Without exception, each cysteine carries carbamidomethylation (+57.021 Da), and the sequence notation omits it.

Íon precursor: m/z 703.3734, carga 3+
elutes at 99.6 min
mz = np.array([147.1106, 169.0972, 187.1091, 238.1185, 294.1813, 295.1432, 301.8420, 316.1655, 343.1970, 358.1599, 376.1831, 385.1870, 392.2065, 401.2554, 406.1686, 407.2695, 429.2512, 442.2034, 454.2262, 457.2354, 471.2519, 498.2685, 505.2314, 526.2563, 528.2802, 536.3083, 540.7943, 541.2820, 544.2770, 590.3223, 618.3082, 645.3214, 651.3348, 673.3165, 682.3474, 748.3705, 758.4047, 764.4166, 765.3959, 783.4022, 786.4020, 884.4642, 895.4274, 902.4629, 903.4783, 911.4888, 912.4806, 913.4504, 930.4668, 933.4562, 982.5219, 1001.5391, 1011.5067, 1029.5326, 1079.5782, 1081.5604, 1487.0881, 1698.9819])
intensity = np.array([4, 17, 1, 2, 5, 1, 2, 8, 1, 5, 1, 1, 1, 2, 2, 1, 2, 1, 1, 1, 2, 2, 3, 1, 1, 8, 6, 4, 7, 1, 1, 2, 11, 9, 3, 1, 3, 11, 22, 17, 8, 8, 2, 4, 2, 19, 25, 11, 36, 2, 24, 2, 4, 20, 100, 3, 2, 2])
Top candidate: KDVQGPGTFVPAFLDELFK
Match confidence: 99%
Modified residues: none
Monoisotopic mass: 2107.0990 Da
Precursor error: -0.3 ppm
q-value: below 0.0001
From protein: Thiamine phosphate synthase/TenI domain-containing protein (SMACR_02265, A0A8S8ZJF8)
Observed mass: 2107.098 Da
Peak assignments: 147.1106 (y1) | 169.0972 (internal-PA) | 294.1813 (y2) | 316.1655 (internal-PAF) | 343.1970 (b3) | 358.1599 (internal-LDE) | 392.2065 (b8 2+) | 407.2695 (y3) | 429.2512 (internal-PAFL) | 454.2262 (b4-NH3) | 471.2519 (b4) | 505.2314 (internal-FLDE) | 528.2802 (b5) | 536.3083 (y4) | 544.2770 (internal-PAFLD) | 590.3223 (b12-H2O 2+) | 651.3348 (y5) | 673.3165 (internal-PAFLDE) | 682.3474 (b7) | 764.4166 (y6) | 765.3959 (b8-H2O) | 783.4022 (b8) | 911.4888 (y7) | 913.4504 (b9-NH3) | 930.4668 (b9) | 982.5219 (y8) | 1001.5391 (a10) | 1011.5067 (b10-H2O) | 1029.5326 (b10) | 1079.5782 (y9)

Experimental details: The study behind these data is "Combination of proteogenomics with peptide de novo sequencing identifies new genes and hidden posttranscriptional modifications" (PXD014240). Sample source (organism): Sordaria macrospora. Conditions of this sample: strain: R19027 (wild type); genotype: wild type; genome: PRJNA391581; material: mycelium; time: 7 days; medium: BMM liquid medium; method: trypsin digestion, pH 8. Digestion enzyme: trypsin.